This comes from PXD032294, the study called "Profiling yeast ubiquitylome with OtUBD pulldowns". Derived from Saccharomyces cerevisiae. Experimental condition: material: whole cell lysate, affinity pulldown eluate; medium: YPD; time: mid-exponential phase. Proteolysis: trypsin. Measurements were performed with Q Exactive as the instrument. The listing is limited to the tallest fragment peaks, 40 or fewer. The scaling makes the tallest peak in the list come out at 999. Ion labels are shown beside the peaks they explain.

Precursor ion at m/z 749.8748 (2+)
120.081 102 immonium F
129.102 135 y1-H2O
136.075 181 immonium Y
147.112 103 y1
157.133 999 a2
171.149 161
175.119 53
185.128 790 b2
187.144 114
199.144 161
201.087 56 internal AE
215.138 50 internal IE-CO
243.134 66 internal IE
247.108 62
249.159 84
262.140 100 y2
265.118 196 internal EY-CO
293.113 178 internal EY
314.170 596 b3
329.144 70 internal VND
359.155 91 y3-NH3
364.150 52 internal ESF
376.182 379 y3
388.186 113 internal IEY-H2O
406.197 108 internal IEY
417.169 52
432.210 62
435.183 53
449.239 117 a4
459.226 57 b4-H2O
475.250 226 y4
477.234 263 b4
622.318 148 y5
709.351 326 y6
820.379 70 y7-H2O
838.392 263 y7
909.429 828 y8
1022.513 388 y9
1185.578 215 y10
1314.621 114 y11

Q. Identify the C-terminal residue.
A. K, that is, lysine.

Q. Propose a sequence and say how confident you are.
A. AIEYIAESFVNDK
Reliability: confident

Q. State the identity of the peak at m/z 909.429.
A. m/z 909.429 is identified as y8, representing the last 8 residues (AESFVNDK), charge 1+.

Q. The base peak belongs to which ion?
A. m/z 157.133 represents a2, namely the first 2 residues (AI), charge 1+, minus CO.

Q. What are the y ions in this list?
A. y1, y2, y3, y4, y5, y6, y7, y8, y9, y10 and y11.